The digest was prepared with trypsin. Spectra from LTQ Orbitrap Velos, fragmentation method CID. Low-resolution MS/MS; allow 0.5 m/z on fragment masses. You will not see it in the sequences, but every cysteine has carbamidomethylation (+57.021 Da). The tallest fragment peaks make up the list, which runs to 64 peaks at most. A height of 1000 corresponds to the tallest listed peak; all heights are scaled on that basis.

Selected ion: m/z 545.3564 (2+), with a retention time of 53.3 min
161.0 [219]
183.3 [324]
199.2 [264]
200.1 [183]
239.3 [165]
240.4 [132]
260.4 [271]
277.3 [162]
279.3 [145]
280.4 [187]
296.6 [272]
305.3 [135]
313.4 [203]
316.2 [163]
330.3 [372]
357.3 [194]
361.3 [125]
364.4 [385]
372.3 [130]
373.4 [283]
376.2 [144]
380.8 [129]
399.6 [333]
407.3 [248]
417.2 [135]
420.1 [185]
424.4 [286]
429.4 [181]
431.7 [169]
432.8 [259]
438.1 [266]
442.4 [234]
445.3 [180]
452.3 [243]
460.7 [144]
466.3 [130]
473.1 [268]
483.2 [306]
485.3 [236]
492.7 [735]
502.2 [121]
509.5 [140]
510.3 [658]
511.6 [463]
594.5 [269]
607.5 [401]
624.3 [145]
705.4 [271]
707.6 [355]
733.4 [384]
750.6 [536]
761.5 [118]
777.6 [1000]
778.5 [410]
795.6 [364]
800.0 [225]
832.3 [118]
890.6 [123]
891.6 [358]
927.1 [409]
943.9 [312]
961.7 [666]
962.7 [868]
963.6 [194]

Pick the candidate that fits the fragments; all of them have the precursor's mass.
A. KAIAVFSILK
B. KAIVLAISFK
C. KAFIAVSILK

Answer: A, KAIAVFSILK. b and y ions matched to peaks: 11 for A, 7 for B and 9 for C.

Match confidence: confident
Peak annotations: [(183.3, "b2-NH3"), (260.4, "y2"), (313.4, "b3"), (373.4, "y3"), (442.4, "y4-H2O"), (607.5, "y5"), (777.6, "y7"), (778.5, "y7 M+1"), (890.6, "y8"), (943.9, "b9"), (961.7, "y9")]